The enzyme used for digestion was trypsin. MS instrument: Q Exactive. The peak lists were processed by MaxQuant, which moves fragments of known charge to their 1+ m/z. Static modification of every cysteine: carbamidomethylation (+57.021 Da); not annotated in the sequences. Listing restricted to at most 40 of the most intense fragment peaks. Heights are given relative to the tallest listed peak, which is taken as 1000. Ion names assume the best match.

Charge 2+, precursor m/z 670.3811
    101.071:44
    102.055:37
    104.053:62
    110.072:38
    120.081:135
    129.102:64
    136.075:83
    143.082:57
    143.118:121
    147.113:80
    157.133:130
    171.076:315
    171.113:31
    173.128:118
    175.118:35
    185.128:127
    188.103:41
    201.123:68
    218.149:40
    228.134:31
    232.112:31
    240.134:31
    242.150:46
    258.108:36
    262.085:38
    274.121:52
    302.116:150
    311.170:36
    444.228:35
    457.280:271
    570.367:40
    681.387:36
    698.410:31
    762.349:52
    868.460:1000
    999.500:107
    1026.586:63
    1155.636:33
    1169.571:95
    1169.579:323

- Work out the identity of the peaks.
  147.113  y(1)+
218.149  y(2)+
457.280  y(5)+
570.367  y(6)+
698.410  y(7)+
1026.586  y(11)+
1155.636  y(12)+
185.128  b(2)+
129.102  y(1)-H2O+
201.123  y(2)-NH3+
681.387  y(7)-NH3+
157.133  a(2)+
240.134  internal-PAA
258.108  internal-AEG
311.170  internal-PAAA
101.071  Q immonium
102.055  E immonium

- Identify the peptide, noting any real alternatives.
  LAEGTGLQIPAAAK
Confidence: 99%
Other possibilities: none